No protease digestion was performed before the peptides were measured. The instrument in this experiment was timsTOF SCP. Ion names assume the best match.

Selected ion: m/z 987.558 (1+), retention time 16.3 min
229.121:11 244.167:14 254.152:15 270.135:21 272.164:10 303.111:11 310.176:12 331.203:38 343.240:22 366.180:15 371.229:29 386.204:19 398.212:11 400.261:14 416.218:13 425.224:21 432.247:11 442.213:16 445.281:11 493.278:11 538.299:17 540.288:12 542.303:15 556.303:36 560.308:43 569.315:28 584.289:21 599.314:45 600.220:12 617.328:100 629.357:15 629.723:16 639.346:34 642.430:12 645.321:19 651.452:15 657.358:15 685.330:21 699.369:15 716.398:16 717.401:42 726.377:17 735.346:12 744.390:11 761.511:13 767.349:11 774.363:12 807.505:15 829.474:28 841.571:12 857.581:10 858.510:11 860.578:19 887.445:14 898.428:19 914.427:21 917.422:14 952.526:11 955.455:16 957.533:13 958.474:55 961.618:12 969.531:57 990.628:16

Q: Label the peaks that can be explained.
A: 244.167 y(2) +PK | 331.203 y(3) +S | 432.247 y(4) +T | 560.308 y(5) +Q | 617.328 y(6) +G | 716.398 y(7) +V | 829.474 y(8) +L | 272.164 b(3) +ASL | 371.229 b(4) +V | 556.303 b(6) +GQ | 657.358 b(7) +T | 744.390 b(8) +S | 542.303 y(5)-H2O | 599.314 y(6)-H2O | 699.369 y(7)-NH3 | 538.299 b(6)-H2O | 639.346 b(7)-H2O | 726.377 b(8)-H2O | 343.240 a(4) | 629.357 a(7) | 969.531 precursor-H2O | 386.204 int. VGQT

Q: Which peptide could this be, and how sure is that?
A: ASLVGQTSPK (99%)

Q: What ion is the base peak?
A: The signal at m/z 617.328 corresponds to y(6), namely the last 6 residues (GQTSPK), charge 1+.